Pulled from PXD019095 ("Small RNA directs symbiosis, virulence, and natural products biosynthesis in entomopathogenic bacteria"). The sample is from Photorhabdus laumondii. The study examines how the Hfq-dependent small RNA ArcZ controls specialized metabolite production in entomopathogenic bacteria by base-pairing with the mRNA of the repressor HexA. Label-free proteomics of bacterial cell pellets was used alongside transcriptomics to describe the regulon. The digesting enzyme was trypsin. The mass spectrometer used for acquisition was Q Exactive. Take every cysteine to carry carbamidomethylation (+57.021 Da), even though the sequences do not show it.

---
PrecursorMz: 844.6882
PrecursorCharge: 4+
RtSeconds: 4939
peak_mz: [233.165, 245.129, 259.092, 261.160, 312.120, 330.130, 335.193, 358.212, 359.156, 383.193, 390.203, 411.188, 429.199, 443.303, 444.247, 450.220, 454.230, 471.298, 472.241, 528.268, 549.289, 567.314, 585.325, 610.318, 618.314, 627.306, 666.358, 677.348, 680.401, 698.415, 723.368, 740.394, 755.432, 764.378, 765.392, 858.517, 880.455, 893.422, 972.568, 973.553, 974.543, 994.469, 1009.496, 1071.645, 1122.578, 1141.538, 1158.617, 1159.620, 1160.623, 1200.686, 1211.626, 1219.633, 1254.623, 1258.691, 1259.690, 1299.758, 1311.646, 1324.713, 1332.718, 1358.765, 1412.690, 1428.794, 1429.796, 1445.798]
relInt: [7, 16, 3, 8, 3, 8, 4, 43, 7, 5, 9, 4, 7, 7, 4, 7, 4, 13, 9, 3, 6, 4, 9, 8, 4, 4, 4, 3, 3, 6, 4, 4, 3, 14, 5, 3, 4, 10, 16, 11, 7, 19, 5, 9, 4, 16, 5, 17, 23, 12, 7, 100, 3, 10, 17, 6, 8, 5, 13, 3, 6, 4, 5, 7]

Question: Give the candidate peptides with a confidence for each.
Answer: TAADIILGLDNNLIQAAQQTGLFTESQVDTSK
Match confidence: very strong
Lower-ranked matches: none

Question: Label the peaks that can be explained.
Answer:
335.19  y3
450.22  y4
549.29  y5
677.35  y6
764.38  y7
893.42  y8
994.47  y9
1141.54  y10
1254.62  y11
1311.65  y12
1412.69  y13
359.16  b4
472.24  b5
585.33  b6
698.42  b7
755.43  b8
1211.63  b12
1324.71  b13
454.23  b5-H2O
567.31  b6-H2O
680.40  b7-H2O
444.25  a5
765.39  y7 isotope
Likely interfering peptide: LFEVEVEGVNTLLVK [z=2] - b2 261.16, b3 390.20, b5 618.31, y9 972.57, y10 1071.65, y11 1200.69, y12 1299.76, y13 1428.79